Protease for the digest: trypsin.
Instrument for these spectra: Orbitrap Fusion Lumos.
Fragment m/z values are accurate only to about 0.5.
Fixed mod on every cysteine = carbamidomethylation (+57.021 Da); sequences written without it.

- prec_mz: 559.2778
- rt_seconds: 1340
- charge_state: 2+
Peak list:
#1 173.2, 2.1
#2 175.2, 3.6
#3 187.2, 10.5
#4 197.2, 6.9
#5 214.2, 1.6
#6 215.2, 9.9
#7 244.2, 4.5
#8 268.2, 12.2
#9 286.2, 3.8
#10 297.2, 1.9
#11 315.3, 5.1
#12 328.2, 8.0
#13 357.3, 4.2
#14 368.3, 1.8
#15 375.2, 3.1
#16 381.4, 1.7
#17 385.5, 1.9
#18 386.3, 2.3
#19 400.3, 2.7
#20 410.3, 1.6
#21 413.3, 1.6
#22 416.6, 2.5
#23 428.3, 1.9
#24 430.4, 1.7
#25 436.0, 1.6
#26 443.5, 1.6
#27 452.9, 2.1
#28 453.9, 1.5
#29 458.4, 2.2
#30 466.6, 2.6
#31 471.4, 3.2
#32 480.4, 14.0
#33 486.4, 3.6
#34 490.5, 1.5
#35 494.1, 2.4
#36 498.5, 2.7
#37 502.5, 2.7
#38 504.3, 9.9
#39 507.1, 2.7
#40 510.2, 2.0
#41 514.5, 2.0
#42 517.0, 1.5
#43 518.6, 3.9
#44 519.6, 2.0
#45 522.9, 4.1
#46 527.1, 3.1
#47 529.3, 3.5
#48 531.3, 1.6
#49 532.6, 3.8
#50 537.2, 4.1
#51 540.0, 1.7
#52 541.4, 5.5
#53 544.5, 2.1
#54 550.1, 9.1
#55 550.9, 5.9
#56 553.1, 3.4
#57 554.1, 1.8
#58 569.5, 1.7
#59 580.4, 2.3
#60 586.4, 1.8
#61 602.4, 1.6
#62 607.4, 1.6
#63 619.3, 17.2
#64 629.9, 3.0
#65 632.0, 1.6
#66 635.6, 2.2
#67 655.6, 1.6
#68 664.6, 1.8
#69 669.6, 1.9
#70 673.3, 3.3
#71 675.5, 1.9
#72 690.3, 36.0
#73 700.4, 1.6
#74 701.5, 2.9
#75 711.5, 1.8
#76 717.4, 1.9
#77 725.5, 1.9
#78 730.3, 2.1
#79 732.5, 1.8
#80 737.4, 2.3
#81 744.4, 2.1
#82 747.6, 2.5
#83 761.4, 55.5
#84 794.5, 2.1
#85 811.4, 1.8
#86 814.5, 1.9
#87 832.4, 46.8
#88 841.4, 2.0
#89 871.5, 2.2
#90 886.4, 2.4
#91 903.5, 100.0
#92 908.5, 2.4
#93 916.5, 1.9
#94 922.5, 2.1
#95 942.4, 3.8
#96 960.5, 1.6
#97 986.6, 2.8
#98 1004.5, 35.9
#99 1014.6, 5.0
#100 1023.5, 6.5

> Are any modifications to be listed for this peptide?
No, none.

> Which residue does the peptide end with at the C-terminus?
R, arginine.

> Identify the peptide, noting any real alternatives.
ITAAAADEAER 99%

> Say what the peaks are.
y9	903.5
y7	761.4
y8	832.4
y6	690.3
y10	1004.5
y5	619.3
b3-H2O	268.2
a2	187.2
y4	504.3
b2	215.2
prec-H2O^2	550.1
b2-H2O	197.2
b4	357.3
y1	175.2
y6-NH3	673.3
y3	375.2
y10-H2O	986.6
a5	400.3
y9-NH3	886.4
y7-NH3	744.4

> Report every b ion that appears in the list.
b2 and b4.

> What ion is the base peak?
The signal at m/z 903.5 is annotated y9: the last 9 residues (AAAADEAER), charge 1+.

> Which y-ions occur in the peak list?
y1, y3, y4, y5, y6, y7, y8, y9 and y10.

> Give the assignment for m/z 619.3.
The signal at m/z 619.3 corresponds to y5, namely the last 5 residues (DEAER), charge 1+.